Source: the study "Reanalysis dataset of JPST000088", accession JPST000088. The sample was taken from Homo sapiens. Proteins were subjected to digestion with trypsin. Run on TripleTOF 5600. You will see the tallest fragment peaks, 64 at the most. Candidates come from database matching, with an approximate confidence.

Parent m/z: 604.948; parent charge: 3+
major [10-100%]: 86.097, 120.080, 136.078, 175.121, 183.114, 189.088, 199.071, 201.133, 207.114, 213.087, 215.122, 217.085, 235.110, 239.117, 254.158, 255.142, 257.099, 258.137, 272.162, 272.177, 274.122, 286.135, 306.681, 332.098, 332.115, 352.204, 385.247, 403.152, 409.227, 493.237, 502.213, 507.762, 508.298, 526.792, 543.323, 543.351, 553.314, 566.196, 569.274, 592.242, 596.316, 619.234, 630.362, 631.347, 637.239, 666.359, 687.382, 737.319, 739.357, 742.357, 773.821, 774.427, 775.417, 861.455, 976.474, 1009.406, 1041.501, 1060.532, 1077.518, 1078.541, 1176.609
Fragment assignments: {"y(1)": 175.121, "y(5)": 543.323, "y(5)^2": 272.162, "y(6)": 630.362, "y(7)": 687.382, "y(9)": 861.455, "y(10)": 976.474, "y(11)": 1077.518, "y(12)": 1176.609, "b(2)": 235.110, "b(6)": 637.239, "y(2)-NH3": 255.142, "y(6)-H2O^2": 306.681, "b(6)-H2O": 619.234, "a(2)": 207.114, "Imm-L/I": 86.097, "Imm-F": 120.080}
Candidate sequences:
#1 SFSEDAVTDSSGSGTLPR - 99%
Intensity explained: 40% | Backbone bonds with an ion: 9 of 17 | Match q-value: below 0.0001 | Protein match: Inverted formin-2 (INF2, Q27J81) | Position in protein: 1192-1209 | Taxon: Homo sapiens | Neutral mass: 1811.822 Da | Order taken from the database: S1-F2, S3-A6, G14-P17